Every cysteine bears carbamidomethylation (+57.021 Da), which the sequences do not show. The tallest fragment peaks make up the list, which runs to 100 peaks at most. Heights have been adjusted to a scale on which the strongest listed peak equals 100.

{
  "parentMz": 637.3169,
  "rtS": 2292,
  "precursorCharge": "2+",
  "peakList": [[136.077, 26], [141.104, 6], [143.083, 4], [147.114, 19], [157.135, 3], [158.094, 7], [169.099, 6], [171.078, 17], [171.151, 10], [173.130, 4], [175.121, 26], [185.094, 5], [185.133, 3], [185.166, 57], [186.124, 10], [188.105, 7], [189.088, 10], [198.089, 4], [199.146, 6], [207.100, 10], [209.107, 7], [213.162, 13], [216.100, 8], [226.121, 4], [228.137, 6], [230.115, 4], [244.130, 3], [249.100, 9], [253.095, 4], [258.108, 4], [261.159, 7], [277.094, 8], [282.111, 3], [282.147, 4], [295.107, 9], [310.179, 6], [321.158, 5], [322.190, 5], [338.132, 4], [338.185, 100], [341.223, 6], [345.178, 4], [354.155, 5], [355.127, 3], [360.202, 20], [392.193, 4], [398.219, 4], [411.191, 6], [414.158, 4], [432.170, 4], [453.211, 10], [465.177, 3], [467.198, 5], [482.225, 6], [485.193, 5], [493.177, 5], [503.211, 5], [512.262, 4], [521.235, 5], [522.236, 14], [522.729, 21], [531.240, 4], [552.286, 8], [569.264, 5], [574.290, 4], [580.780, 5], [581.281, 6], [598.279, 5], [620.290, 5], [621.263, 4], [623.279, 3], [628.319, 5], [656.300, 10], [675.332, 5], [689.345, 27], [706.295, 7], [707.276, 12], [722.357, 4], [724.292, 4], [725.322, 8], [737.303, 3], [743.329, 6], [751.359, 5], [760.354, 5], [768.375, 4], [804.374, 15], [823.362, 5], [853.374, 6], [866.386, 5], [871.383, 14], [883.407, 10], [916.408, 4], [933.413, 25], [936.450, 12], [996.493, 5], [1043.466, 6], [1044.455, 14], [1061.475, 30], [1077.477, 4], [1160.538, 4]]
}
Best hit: LVQEDHVDYR
Posterior probability: 99%
Mods: none
Formula: C55H84N16O19
Calculated monoisotopic mass: 1272.6099 Da
Error: +7.4 ppm
Share of listed intensity explained: 51%
Backbone bonds with an ion: 9 of 9
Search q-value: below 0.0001
Protein: Isoleucine--tRNA ligase, cytoplasmic (A0A8R2ANA7)
Taxon: Bombyx mori
Order not fixed by the main ion series: none
Assignments: Imm-Y at 136.077, y1-NH3 at 158.094, y1 at 175.121, a2 at 185.166, b2 at 213.162, int VQ at 228.137, int DH at 253.095, y2-NH3 at 321.158, y2 at 338.185, b3 at 341.223, y5²⁺ at 345.178, y3 at 453.211, y8-H2O²⁺ at 522.236, y8-NH3²⁺ at 522.729, y8²⁺ at 531.240, y4 at 552.286, y9²⁺ at 580.780, y9²⁺ M+1 at 581.281, parent-H2O²⁺ at 628.319, y5 at 689.345, b6 at 722.357, y6 at 804.374, y7 at 933.413, b8 at 936.450, y8-H2O at 1043.466, y8-NH3 at 1044.455, y8 at 1061.475, y9 at 1160.538

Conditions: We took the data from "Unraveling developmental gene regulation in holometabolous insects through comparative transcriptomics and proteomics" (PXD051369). Sample organism: Bombyx mori. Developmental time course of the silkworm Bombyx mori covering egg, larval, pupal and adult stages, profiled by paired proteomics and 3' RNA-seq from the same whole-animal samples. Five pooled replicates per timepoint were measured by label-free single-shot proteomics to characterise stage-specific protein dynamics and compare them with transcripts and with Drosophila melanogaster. Sample details: material: whole animal; time: egg, freshly laid (white); stage: egg. Protease: trypsin. Spectra from Orbitrap Exploris 480, fragmentation method HCD.